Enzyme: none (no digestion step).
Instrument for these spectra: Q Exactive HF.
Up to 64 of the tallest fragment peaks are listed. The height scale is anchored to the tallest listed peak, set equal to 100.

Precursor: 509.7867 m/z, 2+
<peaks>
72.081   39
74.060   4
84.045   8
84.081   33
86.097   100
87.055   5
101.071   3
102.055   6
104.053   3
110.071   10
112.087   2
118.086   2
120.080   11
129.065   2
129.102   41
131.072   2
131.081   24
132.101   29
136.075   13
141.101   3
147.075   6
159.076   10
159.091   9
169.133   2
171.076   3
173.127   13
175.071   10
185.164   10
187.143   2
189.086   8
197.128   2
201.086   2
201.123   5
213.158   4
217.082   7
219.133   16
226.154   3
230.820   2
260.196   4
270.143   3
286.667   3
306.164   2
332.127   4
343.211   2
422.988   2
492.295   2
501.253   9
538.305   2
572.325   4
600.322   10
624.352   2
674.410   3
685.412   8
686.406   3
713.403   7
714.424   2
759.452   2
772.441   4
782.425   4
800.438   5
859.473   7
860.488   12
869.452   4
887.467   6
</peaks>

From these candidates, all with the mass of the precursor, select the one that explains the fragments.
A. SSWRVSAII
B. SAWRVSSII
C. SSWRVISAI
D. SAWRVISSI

Best fit: D

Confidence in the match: near certain, 99%
Marked peaks: 72.081 -> Imm-V; 86.097 -> Imm-L/I; 112.087 -> Imm-R-NH3; 131.081 -> a2; 132.101 -> y1; 147.075 -> int SS-CO; 159.076 -> b2; 159.091 -> Imm-W; 175.071 -> int SS; 185.164 -> int VI-CO; 201.123 -> y2-H2O; 213.158 -> int VI; 219.133 -> y2; 306.164 -> y3; 501.253 -> b4; 572.325 -> a5; 600.322 -> b5; 674.410 -> y6; 685.412 -> a6; 713.403 -> b6; 772.441 -> a7; 782.425 -> b7-H2O; 800.438 -> b7; 859.473 -> a8; 860.488 -> y7; 869.452 -> b8-H2O; 887.467 -> b8